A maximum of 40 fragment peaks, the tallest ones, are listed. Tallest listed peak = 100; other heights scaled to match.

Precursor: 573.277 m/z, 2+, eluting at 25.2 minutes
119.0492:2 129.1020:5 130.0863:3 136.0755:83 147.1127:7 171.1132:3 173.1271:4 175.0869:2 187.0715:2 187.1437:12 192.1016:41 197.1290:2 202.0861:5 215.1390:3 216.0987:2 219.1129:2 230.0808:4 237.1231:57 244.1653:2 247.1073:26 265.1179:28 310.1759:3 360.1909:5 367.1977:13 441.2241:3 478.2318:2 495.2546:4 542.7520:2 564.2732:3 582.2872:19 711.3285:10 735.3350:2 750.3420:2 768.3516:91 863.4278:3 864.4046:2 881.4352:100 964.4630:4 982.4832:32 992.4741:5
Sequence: YTLGESQGYK
Assignment confidence: firm
Molecular formula: C51H76N12O18
Theoretical neutral mass: 1144.5401 Da
Explained intensity: 87%
Bond coverage: 9 of 9
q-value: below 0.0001
Source protein: Leukotriene A-4 hydrolase (Lta4h, P24527)
Neutral mass: 1144.539 Da
Order not fixed by the main ion series: none
Peak annotations:
129.1020 → y1-H2O
130.0863 → y1-NH3
136.0755 → imm(Y)
147.1127 → y1
171.1132 → int LG
187.0715 → int GE
187.1437 → int TL-CO
197.1290 → int TL-H2O
215.1390 → int TL
216.0987 → int SQ
237.1231 → a2
247.1073 → b2-H2O
265.1179 → b2
310.1759 → y2
360.1909 → b3-H2O
367.1977 → y3
441.2241 → y8++
478.2318 → y4-NH3
495.2546 → y4
582.2872 → y5
711.3285 → y6
750.3420 → y7-H2O
768.3516 → y7
863.4278 → y8-H2O
864.4046 → y8-NH3
881.4352 → y8
982.4832 → y9

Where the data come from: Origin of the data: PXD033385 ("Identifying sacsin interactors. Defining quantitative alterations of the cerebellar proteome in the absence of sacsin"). The study covers Homo sapiens and Mus musculus. Experimental condition: strain: C57BL/6; material: cerebellum; genotype: wild type; extract: whole tissue lysate (8 M urea); method: Orbitrap Exploris 480. Cleavage enzyme: trypsin. Peptides were fragmented with HCD.